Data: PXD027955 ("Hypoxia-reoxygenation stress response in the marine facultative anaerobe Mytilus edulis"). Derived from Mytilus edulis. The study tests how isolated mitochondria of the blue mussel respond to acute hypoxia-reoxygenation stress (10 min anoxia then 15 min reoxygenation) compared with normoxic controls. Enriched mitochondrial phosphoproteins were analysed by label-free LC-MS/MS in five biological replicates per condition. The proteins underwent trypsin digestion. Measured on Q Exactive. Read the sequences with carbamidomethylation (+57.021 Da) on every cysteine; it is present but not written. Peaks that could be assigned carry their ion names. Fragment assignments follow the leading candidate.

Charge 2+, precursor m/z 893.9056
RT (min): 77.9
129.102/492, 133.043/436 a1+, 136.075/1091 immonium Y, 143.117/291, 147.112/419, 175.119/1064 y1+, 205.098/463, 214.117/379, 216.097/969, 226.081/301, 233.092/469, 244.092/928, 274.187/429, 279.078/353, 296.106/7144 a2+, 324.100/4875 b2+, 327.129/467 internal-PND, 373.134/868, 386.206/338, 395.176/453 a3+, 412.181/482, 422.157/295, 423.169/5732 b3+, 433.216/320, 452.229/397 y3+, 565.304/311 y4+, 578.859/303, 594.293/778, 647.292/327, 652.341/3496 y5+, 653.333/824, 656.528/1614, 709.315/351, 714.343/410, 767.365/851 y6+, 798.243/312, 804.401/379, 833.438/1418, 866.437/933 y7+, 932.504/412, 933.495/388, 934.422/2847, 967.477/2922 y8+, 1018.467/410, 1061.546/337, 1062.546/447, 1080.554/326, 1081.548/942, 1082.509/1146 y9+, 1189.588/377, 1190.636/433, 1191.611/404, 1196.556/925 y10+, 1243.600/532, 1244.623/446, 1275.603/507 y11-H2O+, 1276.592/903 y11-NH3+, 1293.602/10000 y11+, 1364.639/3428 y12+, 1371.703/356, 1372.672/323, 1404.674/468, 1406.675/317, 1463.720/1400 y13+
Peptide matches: {"CYVAPNDTVDSIYNR": "very strong"}
Molecular formula: C76H115N21O27S
Share of listed intensity explained: 67%
Protein's organism: Mytilus edulis
Order taken from the database: C1-Y2, Y13-N14